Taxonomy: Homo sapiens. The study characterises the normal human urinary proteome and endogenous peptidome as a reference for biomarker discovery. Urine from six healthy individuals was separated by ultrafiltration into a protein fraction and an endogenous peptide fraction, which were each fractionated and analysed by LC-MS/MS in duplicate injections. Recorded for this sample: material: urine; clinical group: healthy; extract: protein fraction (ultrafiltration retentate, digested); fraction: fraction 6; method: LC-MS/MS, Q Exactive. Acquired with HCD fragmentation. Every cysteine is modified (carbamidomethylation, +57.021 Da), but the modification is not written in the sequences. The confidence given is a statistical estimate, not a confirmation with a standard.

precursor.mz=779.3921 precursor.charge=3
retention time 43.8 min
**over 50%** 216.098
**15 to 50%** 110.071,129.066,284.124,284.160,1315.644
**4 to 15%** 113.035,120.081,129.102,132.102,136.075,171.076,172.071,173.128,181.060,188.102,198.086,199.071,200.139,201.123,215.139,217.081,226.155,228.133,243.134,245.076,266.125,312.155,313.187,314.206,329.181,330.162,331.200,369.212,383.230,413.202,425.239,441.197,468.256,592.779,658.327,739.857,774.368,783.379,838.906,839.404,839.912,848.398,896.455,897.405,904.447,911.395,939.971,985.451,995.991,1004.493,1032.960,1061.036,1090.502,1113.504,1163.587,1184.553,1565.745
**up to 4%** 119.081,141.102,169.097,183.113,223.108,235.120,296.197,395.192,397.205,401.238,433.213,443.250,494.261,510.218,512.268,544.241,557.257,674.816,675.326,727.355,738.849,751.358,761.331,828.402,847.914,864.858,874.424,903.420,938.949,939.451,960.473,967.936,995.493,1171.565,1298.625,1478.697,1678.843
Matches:
- TNLESILSYPKDFTCVHQAL [99%]
Modified residues: only the fixed ones
Formula: C104H162N26O33S
Calculated mass: 2335.1518 Da
Precursor error: +1.1 ppm
Share of listed intensity explained: 60%
Bonds covered: 14 of 19
Ion assignments: 110.07 imm(H) | 120.08 imm(F) | 132.10 y1 | 136.08 imm(Y) | 173.13 internal SI-28 | 183.11 internal SI-18 | 188.10 a2 | 198.09 b2-18 | 199.07 b2-17 | 200.14 internal NL-28 | 201.12 internal SI | 215.14 internal LE-28 | 216.10 b2 | 217.08 internal ES | 226.16 internal PK | 228.13 internal NL | 243.13 internal LE | 266.13 internal HQ | 296.20 internal SIL-18 | 312.16 b3-17 | 313.19 y3-18 | 314.21 internal SIL | 329.18 b3 | 331.20 y3 | 401.24 internal SILS | 441.20 b4-17 | 443.25 internal LESI | 468.26 y4 | 658.33 y11(2+) | 727.36 y6 | 739.86 y12(2+) | 774.37 y13-18(2+) | 783.38 y13(2+) | 828.40 y7 | 839.91 y14(2+) | 896.46 y15(2+) | 939.97 y16(2+) | 995.49 y17-18(2+) | 995.99 y17-17(2+) | 1004.49 y17(2+) | 1061.04 y18(2+) | 1090.50 y9 | 1298.63 y11-17 | 1315.64 y11 | 1478.70 y12 | 1565.75 y13